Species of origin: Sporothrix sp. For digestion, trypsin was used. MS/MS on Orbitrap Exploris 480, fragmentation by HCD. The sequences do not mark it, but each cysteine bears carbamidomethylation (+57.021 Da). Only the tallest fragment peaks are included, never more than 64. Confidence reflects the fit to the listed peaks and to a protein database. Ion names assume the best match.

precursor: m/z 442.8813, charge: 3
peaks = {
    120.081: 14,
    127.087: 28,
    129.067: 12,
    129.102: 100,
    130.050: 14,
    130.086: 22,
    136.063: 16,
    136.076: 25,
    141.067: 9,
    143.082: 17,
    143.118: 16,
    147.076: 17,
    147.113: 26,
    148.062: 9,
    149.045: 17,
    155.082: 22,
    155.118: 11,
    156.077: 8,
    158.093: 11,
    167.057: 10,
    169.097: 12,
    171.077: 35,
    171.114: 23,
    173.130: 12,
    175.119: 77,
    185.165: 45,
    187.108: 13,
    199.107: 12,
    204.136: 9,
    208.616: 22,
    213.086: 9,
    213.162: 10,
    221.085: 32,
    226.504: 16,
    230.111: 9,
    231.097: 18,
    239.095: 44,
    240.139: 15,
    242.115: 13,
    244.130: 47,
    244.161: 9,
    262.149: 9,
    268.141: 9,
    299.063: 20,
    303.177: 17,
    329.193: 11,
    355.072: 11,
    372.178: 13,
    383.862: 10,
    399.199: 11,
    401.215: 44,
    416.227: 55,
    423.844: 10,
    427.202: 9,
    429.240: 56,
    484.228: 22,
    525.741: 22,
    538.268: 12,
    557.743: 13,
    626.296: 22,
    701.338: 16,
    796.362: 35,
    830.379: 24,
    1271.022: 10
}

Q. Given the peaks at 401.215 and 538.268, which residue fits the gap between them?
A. The gap equals 137.053 and corresponds to histidine (H), which has a residue mass of 137.059.

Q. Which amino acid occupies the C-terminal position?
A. Arginine (R)

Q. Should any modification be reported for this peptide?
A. Yes. Reportable: oxidation on M3.

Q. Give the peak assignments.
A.
mz,ion
136.076,immonium Y
158.093,y1-NH3
175.119,y1
185.165,a2
213.162,b2
401.215,y3
484.228,y7++
525.741,y8-CH4SO++
538.268,y4
557.743,y8++
626.296,b5
701.338,y5
830.379,y6

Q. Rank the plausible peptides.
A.
1) LVM[Oxidation]HEYHPER - very high, 99%

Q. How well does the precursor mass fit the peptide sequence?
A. m/z calculated: 442.8802. Resulting error: +2.6 ppm.

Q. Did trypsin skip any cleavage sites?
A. No site was missed.

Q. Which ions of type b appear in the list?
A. b2 and b5.

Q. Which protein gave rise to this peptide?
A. Vacuolar protein sorting/targeting protein 10 (VPS10, A0ABP0C6M1, Sporothrix eucalyptigena), residues 87 to 96.